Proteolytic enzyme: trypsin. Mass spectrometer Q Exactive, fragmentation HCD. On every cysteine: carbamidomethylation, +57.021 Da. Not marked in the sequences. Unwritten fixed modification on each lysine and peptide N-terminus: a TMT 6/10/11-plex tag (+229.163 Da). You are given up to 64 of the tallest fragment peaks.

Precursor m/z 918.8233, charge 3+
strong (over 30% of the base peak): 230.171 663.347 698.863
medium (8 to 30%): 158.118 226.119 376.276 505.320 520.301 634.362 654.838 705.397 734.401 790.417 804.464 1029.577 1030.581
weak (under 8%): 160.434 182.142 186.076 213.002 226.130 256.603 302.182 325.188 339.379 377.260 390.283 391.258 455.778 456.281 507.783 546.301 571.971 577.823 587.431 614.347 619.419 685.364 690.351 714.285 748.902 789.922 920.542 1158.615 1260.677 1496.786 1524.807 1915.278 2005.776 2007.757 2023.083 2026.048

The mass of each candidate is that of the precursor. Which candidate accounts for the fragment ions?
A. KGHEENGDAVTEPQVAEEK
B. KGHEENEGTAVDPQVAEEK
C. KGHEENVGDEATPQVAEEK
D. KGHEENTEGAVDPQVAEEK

A: KGHEENGDAVTEPQVAEEK. Ion types: b and y; matched: 13 for A, 10 for B, 10 for C and 10 for D.

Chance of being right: 0.99
Annotated peaks: 226.119 -> internal PQ | 230.171 -> tag ion | 325.188 -> internal PQV | 376.276 -> y1 | 391.258 -> b3^2 | 455.778 -> b4^2 | 456.281 -> b4^2 13C | 505.320 -> y2 | 520.301 -> b5^2 | 587.431 -> b1 | 634.362 -> y3 | 654.838 -> b8-NH3^2 | 663.347 -> b8^2 | 690.351 -> b9-NH3^2 | 698.863 -> b9^2 | 705.397 -> y4 | 789.922 -> b11-H2O^2 | 790.417 -> b11-NH3^2 | 804.464 -> y5 | 1029.577 -> y7 | 1030.581 -> y7 13C | 1158.615 -> y8